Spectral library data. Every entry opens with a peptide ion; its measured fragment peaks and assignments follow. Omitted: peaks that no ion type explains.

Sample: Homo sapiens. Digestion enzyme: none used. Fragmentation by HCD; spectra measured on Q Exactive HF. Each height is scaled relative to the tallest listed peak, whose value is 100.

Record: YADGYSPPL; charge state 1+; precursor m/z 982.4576
70.066 5 imm(P)
86.097 3 imm(L/I)
136.076 6 imm(Y)
157.098 5 int SP-CO
185.093 10 int SP
195.113 3 int PP
229.155 29 y2+
235.109 1 b2+
244.093 1 int ADG
251.103 2 int YS
282.145 1 int SPP
308.125 1 int GYS
326.208 100 y3+
336.121 2 int DGY
350.135 1 b3+
379.163 1 a4+
407.157 2 b4+
413.241 8 y4+
423.153 1 int DGYS
639.240 2 b6-H2O+
657.255 1 b6+
754.309 1 b7+
Confidence in the match: firm, 99%

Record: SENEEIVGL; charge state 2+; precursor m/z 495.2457
72.082 71 imm(V)
84.045 3 imm(E-H2O)
86.097 100 imm(L/I)
87.056 6 imm(N)
102.056 6 imm(E)
129.103 10 int VG-CO
132.102 68 y1+
157.098 9 int VG
171.113 12 y2-H2O+
185.166 4 int IV-CO
189.087 8 a2+
189.124 88 y2+
199.072 3 b2-H2O+
213.160 3 int IV
217.083 10 b2+
226.083 4 int EN-H2O
243.135 5 int EI
244.094 17 int EN
259.093 4 int EE
288.193 6 y3+
331.126 6 b3+
355.126 5 int ENE-H2O
372.178 3 int EEI
373.137 20 int ENE
442.157 3 b4-H2O+
443.139 3 b4-NH3+
460.169 7 b4+
486.223 4 int NEEI
571.201 6 b5-H2O+
572.183 5 b5-NH3+
589.212 13 b5+
684.286 3 b6-H2O+
685.272 3 b6-NH3+
702.299 4 b6+
Confidence in the match: firm, 99%

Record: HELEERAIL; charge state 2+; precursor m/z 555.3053
84.045 7 imm(E-H2O)
86.097 38 imm(L/I)
102.056 6 imm(E)
110.072 100 imm(H)
112.088 2 imm(R-NH3)
132.103 12 y1+
239.115 20 a2+
249.099 12 b2-H2O+
267.110 39 b2+
362.183 5 b3-H2O+
380.195 3 b3+
397.695 5 b6++
433.213 8 b7++
472.327 3 y4+
489.756 11 b8++
546.299 5 prec-H2O++
601.369 10 y5+
730.412 10 y6+
843.496 38 y7+
954.531 3 y8-H2O+
972.540 24 y8+
Confidence in the match: firm, 99%

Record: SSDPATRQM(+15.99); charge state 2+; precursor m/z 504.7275
70.066 100 imm(P)
74.061 8 imm(T)
84.045 12 imm(Q-NH3)
88.040 6 imm(D)
102.056 11 y1-CH4SO+
147.077 13 a2+
157.062 24 b2-H2O+
166.054 7 y1+
175.072 16 b2+
272.089 27 b3-H2O+
290.100 13 b3+
328.181 9 y6-CH4SO++
351.175 12 y6-H2O++
360.180 61 y6++
551.261 17 y4+
622.300 21 y5+
655.355 17 y6-CH4SO+
719.353 45 y6+
Confidence in the match: firm, 99%

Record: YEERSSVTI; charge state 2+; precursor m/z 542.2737
84.045 13 imm(E-H2O)
86.097 100 imm(L/I)
102.056 14 imm(E)
112.088 6 imm(R-NH3)
132.102 54 y1+
136.076 54 imm(Y)
173.129 4 int VT-CO
201.124 4 int VT
215.140 10 y2-H2O+
233.150 53 y2+
265.119 16 a2+
286.151 4 int ER
293.115 6 b2+
367.660 3 b6-H2O++
578.259 4 b4+
734.315 4 b6-H2O+
752.323 14 b6+
791.425 10 y7+
823.396 31 a7+
851.392 32 b7+
920.472 5 y8+
924.443 5 a8+
934.430 8 b8-H2O+
952.439 11 b8+
Confidence in the match: firm, 99%